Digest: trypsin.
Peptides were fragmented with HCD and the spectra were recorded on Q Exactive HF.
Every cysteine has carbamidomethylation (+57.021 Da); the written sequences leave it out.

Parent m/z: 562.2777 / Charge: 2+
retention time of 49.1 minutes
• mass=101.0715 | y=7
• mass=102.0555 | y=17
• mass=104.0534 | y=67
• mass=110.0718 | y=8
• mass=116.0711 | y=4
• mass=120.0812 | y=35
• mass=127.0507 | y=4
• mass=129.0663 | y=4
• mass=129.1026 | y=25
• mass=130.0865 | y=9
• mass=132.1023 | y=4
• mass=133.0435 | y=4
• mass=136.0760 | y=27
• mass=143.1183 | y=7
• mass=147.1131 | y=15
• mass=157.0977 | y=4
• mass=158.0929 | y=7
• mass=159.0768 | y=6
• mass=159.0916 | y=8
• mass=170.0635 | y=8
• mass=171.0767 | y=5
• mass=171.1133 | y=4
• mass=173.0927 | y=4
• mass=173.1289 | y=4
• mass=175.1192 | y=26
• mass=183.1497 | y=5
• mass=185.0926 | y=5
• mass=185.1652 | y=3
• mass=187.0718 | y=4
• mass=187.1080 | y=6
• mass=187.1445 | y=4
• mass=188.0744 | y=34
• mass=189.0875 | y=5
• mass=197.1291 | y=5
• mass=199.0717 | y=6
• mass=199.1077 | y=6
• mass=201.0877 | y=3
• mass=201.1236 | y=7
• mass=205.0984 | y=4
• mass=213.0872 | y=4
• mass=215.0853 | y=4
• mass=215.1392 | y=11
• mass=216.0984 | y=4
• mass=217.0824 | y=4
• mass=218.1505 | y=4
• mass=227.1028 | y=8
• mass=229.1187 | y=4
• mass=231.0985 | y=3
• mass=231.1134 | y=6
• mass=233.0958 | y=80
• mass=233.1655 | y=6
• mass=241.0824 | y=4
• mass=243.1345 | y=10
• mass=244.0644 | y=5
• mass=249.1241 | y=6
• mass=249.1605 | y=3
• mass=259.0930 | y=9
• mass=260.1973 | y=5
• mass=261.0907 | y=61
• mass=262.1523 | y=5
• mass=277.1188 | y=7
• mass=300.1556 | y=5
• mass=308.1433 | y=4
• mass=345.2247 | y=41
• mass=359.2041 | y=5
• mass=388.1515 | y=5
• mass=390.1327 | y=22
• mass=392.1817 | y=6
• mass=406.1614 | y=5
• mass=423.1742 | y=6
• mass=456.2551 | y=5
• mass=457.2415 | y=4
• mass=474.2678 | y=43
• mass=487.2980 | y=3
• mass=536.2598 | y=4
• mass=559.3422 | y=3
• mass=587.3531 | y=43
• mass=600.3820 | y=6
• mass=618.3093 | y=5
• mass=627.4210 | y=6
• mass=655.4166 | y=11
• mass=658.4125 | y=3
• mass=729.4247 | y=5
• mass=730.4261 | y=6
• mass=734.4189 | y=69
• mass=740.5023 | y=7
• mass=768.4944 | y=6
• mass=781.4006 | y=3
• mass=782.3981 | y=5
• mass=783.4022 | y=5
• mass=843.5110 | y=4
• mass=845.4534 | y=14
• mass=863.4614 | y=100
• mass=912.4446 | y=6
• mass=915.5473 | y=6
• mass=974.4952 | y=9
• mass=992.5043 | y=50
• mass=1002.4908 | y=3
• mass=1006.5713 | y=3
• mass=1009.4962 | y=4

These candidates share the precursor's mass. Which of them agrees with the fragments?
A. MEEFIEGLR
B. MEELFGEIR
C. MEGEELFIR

A, that is, MEEFIEGLR. b and y ions matched: 9 for A, 7 for B and 4 for C.

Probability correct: 99%
Peak annotations: 175.12 [y1] | 345.22 [y3] | 474.27 [y4] | 587.35 [y5] | 734.42 [y6] | 863.46 [y7] | 992.50 [y8] | 261.09 [b2] | 390.13 [b3] | 158.09 [y1-17] | 456.26 [y4-18] | 457.24 [y4-17] | 359.20 [y6-17^2] | 845.45 [y7-18] | 974.50 [y8-18] | 233.10 [a2] | 143.12 [GL-28 internal] | 159.08 [EG-28 internal] | 171.11 [GL internal] | 187.07 [EG internal] | 215.14 [IE-28 internal] | 231.10 [EE-28 internal] | 241.08 [EE-18 internal] | 243.13 [IE internal] | 249.12 [EF-28 internal] | 259.09 [EE internal] | 277.12 [EF internal] | 300.16 [IEG internal] | 388.15 [EEF-18 internal] | 406.16 [EEF internal] | 102.06 [immonium E] | 104.05 [immonium M] | 120.08 [immonium F]